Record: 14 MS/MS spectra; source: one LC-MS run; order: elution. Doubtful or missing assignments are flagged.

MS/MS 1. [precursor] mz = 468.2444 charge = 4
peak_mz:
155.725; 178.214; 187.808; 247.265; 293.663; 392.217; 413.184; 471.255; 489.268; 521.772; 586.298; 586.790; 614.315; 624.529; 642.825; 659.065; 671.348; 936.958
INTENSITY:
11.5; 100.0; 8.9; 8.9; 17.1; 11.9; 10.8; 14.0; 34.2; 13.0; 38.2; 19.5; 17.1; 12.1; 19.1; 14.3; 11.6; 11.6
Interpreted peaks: 392.217 = y4+; 489.268 = y5+ +P; 293.663 = y6++ +P; 671.348 = b4+; 521.772 = b7++ +PHH; 642.825 = b9++ +EL; 471.255 = y5-H2O+
Possible sequences:
1. K[+114.0429]K[+114.0429]GEPHHELPPGSTK (possible, 40%)

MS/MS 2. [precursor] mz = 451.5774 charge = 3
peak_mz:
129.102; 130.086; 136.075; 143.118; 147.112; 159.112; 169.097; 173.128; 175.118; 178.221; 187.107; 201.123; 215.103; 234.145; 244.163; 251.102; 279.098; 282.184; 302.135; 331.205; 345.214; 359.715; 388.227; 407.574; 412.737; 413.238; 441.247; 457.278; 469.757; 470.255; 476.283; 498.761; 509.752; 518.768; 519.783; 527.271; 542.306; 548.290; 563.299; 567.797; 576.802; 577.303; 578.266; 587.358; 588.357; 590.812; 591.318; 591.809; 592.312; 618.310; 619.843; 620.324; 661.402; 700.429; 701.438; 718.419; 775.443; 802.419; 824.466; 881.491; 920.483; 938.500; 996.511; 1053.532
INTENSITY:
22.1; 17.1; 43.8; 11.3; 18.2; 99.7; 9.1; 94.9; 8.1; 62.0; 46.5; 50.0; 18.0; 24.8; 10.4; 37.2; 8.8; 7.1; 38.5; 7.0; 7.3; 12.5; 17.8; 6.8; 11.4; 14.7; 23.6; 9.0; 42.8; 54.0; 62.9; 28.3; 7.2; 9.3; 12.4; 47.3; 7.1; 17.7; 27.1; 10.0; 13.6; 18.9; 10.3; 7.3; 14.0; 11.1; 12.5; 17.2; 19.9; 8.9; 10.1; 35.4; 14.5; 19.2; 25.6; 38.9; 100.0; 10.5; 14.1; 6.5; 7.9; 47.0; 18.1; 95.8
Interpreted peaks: 147.112 = y1+ +K; 234.145 = y2+ +S; 476.283 = y3+ +K[+114.0429]; 718.419 = y4+ +K[+114.0429]; 359.715 = y4++; 775.443 = y5+ +G; 388.227 = y5++; 938.500 = y6+ +Y; 469.757 = y6++; 1053.532 = y7+ +D; 527.271 = y7++; 576.802 = y8++ +V; 620.324 = y9++ +S; 201.123 = b2+ +LS; 129.102 = y1-H2O+; 130.086 = y1-NH3+; 920.483 = y6-H2O+; 567.797 = y8-H2O++; 282.184 = b3-H2O+; 173.128 = a2+; 159.112 = internal SV-CO; 169.097 = internal SV-H2O; 187.107 = internal SV; 215.103 = internal VD; 251.102 = internal DY-CO; 279.098 = internal DY; 302.135 = internal SVD; 542.306 = internal GK[+114.0429]K[+114.0429]; 136.075 = immonium Y; 577.303 = y8++ iso1
Possible sequences:
1. LSVDYGK[+114.0429]K[+114.0429]SK (probable, 85%)

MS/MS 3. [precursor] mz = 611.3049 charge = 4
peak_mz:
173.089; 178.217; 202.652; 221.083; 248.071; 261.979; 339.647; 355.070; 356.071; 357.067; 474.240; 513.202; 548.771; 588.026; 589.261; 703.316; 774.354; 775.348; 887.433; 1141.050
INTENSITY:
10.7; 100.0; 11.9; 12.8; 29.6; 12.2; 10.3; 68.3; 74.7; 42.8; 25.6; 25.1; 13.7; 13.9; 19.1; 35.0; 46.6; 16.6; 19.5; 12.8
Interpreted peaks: 474.240 = y4+; 589.261 = y5+ +D; 703.316 = y6+ +N; 774.354 = y7+ +A; 887.433 = y8+ +I; 248.071 = b2+ +SC[+57.0215]
Possible sequences:
1. SC[+57.0215]VGVFQHGK[+114.0429]VEIIANDQGNR (probable, 90%)

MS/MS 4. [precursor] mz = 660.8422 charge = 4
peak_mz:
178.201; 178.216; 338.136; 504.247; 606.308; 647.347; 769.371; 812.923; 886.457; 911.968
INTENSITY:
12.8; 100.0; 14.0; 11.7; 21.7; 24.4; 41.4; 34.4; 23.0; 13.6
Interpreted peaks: 606.308 = y4+; 769.371 = y5+ +Y; 647.347 = b5+; 812.923 = b15++; 886.457 = b16++ +F
Possible sequences:
1. RTELFIAAEGIHTGQFVYC[+57.0215]GK[+114.0429]K selected as M+1 (possible, 55%)
2. RTELFIAAEGIHTGQFVYC[+57.0215]GKK[+114.0429] selected as M+1 (unlikely, 5%)
Same sequence; the site is what is uncertain.

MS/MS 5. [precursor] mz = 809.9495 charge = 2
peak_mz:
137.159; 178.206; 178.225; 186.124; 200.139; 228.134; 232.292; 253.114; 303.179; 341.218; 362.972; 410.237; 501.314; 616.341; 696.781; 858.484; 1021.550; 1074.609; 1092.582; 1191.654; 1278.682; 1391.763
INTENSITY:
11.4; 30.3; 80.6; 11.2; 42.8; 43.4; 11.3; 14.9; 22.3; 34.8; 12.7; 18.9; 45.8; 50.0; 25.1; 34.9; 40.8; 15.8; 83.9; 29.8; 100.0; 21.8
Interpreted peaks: 303.179 = y2+ +QR; 858.484 = y8+; 1021.550 = y9+ +Y; 1092.582 = y10+ +A; 1191.654 = y11+ +V; 1278.682 = y12+ +S; 1391.763 = y13+ +L; 228.134 = b2+ +NL; 341.218 = b3+ +L; 410.237 = b4-H2O+; 200.139 = a2+
Possible sequences:
1. NLLSVAYKN[+0.9840]VVGGQR (likely, 80%)
2. NLLSVAYKNVVGGQ[+0.9840]R (unlikely, 15%)
Same sequence; the site is what is uncertain.

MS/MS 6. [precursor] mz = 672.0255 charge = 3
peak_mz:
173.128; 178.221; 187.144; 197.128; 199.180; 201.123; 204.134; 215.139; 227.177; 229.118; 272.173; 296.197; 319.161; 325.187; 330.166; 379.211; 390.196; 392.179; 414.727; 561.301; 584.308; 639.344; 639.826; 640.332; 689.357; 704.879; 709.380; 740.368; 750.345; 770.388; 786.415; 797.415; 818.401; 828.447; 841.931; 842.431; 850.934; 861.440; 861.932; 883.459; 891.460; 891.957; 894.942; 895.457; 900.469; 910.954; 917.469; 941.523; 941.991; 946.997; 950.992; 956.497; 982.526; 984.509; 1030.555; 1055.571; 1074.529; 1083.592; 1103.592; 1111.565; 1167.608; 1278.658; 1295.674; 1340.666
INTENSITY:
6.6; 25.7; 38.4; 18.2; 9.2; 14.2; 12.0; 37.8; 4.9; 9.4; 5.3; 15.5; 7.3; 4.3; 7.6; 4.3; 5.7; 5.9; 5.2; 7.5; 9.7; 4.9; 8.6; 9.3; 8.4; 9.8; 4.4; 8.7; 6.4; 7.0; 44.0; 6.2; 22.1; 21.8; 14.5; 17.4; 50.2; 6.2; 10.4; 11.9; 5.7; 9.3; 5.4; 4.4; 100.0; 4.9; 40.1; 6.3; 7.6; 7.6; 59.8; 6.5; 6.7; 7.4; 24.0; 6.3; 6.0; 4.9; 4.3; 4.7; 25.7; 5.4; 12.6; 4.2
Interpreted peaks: none made
Possible sequences: not identified

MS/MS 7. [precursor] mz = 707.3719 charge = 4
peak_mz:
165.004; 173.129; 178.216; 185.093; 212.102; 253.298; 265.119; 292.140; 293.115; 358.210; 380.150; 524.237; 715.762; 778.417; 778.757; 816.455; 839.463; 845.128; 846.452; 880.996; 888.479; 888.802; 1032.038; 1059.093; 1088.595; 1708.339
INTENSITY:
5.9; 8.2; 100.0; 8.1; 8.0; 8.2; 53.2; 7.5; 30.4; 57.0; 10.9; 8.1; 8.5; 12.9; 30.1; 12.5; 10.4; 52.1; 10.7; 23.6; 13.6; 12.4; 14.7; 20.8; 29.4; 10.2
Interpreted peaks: 358.210 = y3+ +PNK; 846.452 = y14++; 1059.093 = y18++; 778.417 = y20+++ +TD; 845.128 = y22+++ +SL; 293.115 = b2+ +YE; 380.150 = b3+ +S; 265.119 = a2+; 185.093 = internal PS; 212.102 = internal PN; 778.757 = y20+++ iso1
Possible sequences:
1. YESLTDPSKLDSGK[+114.0429]ELHINLIPNK selected as M+1 (likely, 65%)
2. YESLTDPSK[+114.0429]LDSGKELHINLIPNK selected as M+1 (unlikely, 20%)
Same sequence; the site is what is uncertain.

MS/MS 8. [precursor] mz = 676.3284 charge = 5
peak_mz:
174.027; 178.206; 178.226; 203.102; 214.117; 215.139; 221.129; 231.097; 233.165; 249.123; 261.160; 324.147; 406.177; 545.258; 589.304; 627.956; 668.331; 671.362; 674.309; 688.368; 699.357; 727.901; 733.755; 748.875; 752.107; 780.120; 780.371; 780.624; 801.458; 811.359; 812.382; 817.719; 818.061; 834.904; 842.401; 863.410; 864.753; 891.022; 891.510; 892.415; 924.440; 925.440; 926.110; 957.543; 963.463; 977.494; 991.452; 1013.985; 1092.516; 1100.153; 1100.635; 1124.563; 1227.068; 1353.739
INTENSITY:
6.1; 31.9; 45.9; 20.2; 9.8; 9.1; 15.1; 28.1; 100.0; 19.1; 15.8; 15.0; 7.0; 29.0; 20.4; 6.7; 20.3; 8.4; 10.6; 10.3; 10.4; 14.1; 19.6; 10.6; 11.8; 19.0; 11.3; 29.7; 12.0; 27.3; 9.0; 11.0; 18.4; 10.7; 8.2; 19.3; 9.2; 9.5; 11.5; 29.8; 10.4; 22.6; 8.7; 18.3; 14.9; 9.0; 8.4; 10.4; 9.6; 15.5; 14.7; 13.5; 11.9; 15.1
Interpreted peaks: 545.258 = y5+; 674.309 = y6+ +E; 811.359 = y7+ +H; 406.177 = y7++; 924.440 = y8+ +L; 1124.563 = y10+ +SI; 748.875 = y13++ +VC[+57.0215]I; 834.904 = y15++ +GD; 892.415 = y16++ +N[+0.9840]; 817.719 = y21+++; 863.410 = y22+++ +H; 925.440 = y23+++ +W; 261.160 = b2+ +FI; 627.956 = b15+++; 977.494 = b24+++; 668.331 = b11-NH3++; 233.165 = a2+; 818.061 = y21+++ iso1
Possible sequences:
1. FITEIWHPNVDK[+114.0429]N[+0.9840]GDVC[+57.0215]ISILHEPGEDK (probable, 85%)

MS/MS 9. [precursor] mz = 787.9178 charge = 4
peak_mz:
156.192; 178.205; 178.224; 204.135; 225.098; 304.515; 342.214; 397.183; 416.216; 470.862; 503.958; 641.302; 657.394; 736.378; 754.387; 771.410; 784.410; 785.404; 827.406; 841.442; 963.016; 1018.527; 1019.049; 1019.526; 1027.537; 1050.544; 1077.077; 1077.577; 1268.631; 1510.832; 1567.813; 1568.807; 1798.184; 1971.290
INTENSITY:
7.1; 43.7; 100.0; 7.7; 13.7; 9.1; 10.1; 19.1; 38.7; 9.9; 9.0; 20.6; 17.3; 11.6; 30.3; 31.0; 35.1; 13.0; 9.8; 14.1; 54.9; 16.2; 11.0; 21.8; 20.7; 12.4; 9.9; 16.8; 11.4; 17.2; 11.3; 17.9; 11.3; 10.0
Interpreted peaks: 204.135 = y2+ +GK; 416.216 = y4+ +PN[+0.9840]; 841.442 = y14++; 225.098 = b2+ +HS; 397.183 = b4+ +AT; 641.302 = b6+ +PF; 754.387 = b7+ +L; 736.378 = b7-H2O+
Possible sequences:
1. HSATPFLKVEPFLPGHYEVLDLK[+114.0429]PN[+0.9840]GK (probable, 85%)

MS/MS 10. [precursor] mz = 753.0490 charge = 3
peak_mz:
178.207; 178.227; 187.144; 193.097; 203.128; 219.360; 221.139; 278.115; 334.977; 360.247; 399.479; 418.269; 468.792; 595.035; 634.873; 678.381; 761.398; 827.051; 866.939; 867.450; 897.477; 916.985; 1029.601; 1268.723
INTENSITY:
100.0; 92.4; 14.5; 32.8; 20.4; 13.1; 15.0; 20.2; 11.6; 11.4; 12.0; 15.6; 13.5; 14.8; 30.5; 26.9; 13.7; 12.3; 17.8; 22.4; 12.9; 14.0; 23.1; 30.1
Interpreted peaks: 418.269 = y4+; 1029.601 = y9+; 1268.723 = y12+ +PAA; 634.873 = y12++; 678.381 = y13++ +S; 866.939 = y16++ +DFD; 278.115 = b3+ +GYG; 193.097 = a2+
Possible sequences:
1. GYGFVDFDSPAAAQK[+114.0429]AVSALK selected as M+1 (likely, 75%)
2. GYGFVDFDSPAAAQKAVSALK[+114.0429] selected as M+1 (unlikely, 15%)
Same sequence; the site is what is uncertain.

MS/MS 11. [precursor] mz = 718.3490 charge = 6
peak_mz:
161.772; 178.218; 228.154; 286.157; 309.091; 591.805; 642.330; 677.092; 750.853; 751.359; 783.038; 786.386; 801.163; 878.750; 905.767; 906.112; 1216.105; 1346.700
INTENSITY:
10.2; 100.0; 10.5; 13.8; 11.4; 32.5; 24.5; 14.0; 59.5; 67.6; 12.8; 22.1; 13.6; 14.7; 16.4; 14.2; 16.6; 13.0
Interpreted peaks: 591.805 = y11++; 642.330 = y12++ +T; 750.853 = y14++ +GC[+57.0215]; 786.386 = y15++ +A; 286.157 = b2+ +VW; 751.359 = y14++ iso1
Possible sequences:
1. VWGSIK[+114.0429]GLTEGLHGFHVHEFGDNTAGC[+57.0215]TSAGPHFNPLSR selected as M+1 (possible, 60%)

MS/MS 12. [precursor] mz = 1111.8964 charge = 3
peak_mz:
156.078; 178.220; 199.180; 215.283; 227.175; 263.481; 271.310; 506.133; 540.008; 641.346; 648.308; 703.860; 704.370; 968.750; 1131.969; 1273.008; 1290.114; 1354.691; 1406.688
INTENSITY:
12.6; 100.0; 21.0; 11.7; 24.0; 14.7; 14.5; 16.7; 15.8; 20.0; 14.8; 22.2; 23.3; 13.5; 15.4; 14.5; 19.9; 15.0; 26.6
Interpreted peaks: 1406.688 = y10+; 703.860 = y10++; 1290.114 = y21++; 227.175 = b2+ +LI; 641.346 = b6+; 199.180 = a2+
Possible sequences:
1. LIVDEAINEDNSVVSLSQPK[+114.0429]M[+15.9949]DELQLFR selected as M+1 (possible, 60%)

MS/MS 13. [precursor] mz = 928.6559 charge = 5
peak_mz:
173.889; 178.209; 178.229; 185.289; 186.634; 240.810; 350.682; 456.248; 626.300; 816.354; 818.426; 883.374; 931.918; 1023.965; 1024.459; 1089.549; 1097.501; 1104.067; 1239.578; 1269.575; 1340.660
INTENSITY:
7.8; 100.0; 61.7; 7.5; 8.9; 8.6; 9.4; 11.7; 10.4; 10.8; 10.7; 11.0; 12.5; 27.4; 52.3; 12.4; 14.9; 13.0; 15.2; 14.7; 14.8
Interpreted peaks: 1269.575 = y10+; 883.374 = y14++; 931.918 = y15++ +P; 1023.965 = y17++ +PS; 1097.501 = y18++ +F; 626.300 = b10++; 1024.459 = y17++ iso1
Possible sequences:
1. MK[+114.0429]QHAAVLEEGVLNPETTVVAIFPSPMMYAGPTEVQWHC[+57.0215]R selected as M+1 (possible, 60%)

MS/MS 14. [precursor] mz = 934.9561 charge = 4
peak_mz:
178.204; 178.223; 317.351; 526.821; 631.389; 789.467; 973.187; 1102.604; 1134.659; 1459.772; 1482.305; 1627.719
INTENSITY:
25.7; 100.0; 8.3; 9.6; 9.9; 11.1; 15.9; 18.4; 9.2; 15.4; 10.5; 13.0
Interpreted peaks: 631.389 = y5+; 789.467 = y7+ +AS; 1102.604 = y10+ +GQQ
Possible sequences:
1. GLC[+57.0215]DNMEPETFLDHEMVFLLK[+114.0429]GQQASPFVLR selected as M+1 (possible, 60%)

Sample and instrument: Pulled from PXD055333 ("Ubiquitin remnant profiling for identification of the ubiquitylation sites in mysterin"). The biological source of the sample is Homo sapiens. The protease used was trypsin. These are HCD spectra acquired on Orbitrap Fusion Lumos.